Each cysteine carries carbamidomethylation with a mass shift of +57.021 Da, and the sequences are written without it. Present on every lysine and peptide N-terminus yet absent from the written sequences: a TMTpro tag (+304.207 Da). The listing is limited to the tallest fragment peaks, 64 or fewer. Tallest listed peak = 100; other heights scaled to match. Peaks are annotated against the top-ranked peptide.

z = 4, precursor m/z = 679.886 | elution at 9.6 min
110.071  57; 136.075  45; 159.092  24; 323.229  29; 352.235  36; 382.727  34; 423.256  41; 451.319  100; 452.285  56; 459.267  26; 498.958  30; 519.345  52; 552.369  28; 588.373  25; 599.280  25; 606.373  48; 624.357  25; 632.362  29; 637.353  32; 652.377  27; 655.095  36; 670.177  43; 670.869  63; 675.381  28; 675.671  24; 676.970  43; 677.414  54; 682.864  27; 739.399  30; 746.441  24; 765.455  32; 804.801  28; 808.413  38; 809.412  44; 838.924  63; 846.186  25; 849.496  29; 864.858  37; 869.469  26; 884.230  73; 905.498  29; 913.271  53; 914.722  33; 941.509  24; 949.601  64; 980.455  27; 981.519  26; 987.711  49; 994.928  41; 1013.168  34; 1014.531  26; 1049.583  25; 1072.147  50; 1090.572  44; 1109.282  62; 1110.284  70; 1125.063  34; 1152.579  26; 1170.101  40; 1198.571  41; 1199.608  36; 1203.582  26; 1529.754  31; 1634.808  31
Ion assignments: {"y1": 451.319, "y2": 552.369, "y8++": 670.869, "b2": 519.345, "b3": 606.373, "b4": 677.414, "b8": 1049.583, "b14++": 869.469, "y17-H2O++": 1090.572, "b3-H2O": 588.373, "b5-H2O": 746.441, "parent-H2O++++": 675.381, "immonium H": 110.071, "immonium W": 159.092}
ID: TLSASVDAITIHSHLWQTK
Est. probability: 90%
Molecular formula: C110[13C]14H200N28[15N]4O35 | Calculated monoisotopic mass: 2715.5205 Da | Share of listed intensity explained: 24% | Bonds covered: 8 of 18 | From protein: Calmodulin-regulated spectrin-associated protein 2 (CAMSAP2, Q08AD1) | Protein positions: 1458-1476 | Protein's organism: Homo sapiens | Neutral mass: 2715.515 Da

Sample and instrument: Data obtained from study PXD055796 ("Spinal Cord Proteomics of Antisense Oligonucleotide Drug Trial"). Taxon: Homo sapiens. Sample conditions: run type: fraction series; material: spinal cord tissue; extract: high-pH reversed-phase peptide fraction; fraction: 24. Enzyme used for proteolysis: trypsin. Tandem mass spectra were obtained on Orbitrap Astral by means of HCD fragmentation.